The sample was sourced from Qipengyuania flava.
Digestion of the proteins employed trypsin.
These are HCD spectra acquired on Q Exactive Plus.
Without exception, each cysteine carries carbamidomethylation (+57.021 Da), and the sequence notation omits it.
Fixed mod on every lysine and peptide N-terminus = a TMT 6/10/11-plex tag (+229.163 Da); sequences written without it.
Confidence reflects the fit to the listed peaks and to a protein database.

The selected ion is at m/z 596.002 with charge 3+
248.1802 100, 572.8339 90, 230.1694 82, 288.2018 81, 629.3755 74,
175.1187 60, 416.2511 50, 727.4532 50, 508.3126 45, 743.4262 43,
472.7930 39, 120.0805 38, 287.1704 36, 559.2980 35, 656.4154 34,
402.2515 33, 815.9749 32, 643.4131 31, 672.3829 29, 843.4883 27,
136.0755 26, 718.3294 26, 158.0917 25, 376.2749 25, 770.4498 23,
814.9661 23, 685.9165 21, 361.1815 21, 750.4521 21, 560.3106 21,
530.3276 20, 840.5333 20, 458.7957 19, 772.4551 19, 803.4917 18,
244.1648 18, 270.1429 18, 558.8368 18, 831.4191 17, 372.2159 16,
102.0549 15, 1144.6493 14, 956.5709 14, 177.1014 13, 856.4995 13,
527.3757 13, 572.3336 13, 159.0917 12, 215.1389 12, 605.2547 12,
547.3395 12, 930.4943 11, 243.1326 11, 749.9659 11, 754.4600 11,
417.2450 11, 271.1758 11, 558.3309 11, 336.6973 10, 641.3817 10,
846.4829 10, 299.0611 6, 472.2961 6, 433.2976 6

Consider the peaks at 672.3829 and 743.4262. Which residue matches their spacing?
Difference 71.0433, in line with alanine (A) (residue mass 71.0371).

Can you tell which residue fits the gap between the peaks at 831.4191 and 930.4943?
The step is 99.0752; valine (V) has residue mass 99.0684 and matches it.

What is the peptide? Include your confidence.
SAGNLALVLIEDGER, probability 99%

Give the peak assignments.
230.1694 tag ion; 175.1187 y1; 743.4262 b6; 559.2980 b4; 672.3829 b5; 718.3294 y6; 158.0917 y1-NH3; 361.1815 y3; 831.4191 y7; 102.0549 imm E; 856.4995 b7; 605.2547 y5; 930.4943 y8

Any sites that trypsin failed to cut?
None.

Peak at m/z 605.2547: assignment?
The ion y5 accounts for m/z 605.2547: the last 5 residues (EDGER), charge 1+.

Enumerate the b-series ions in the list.
b4, b5, b6 and b7.